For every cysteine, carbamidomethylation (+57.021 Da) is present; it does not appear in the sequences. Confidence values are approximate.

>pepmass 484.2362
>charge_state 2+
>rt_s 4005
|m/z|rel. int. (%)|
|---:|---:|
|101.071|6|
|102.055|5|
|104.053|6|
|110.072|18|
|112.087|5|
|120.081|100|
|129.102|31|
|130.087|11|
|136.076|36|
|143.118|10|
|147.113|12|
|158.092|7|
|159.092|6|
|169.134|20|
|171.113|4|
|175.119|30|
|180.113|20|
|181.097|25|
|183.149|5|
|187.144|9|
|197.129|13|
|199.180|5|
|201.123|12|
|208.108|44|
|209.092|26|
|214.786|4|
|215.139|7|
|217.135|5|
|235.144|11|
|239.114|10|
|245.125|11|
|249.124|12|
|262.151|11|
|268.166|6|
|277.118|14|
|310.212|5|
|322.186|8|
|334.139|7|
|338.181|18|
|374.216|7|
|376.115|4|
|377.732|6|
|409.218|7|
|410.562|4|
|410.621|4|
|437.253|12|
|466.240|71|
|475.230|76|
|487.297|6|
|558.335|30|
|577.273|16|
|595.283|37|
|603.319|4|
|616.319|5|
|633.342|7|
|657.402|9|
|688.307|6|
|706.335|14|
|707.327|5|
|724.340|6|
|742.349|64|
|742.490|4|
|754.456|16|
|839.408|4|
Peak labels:
175.12,y1
262.15,y2
409.22,y3
466.24,y4
595.28,y5
742.35,y6
839.41,y7
158.09,y1-NH3
245.13,y2-NH3
577.27,y5-H2O
724.34,y6-H2O
208.11,b2-H2O
209.09,b2-NH3
688.31,b6-H2O
101.07,a1
475.23,parent-H2O++
249.12,int FE-CO
277.12,int FE
334.14,int FEG
102.06,imm(E)
112.09,imm(R-NH3)
120.08,imm(F)
Sequence: QPFEGFSR
P(correct): 0.99
Molecular formula: C44H62N12O13
Calculated mass: 966.4559 Da
Backbone bonds with an ion: 7 of 7
From protein: B30.2/SPRY domain-containing protein (DPMN_094977, A0A9D4R3C2)
Protein positions: 602-609
Cleavage: one end was not made by the enzyme
Residues whose order the peaks leave open: none

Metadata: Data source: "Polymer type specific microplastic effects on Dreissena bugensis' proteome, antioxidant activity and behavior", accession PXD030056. The sample was sourced from Dreissena rostriformis bugensis. Recorded for this sample: material: digestive gland. Digestion was done with trypsin. Instrument of acquisition: Q Exactive HF-X.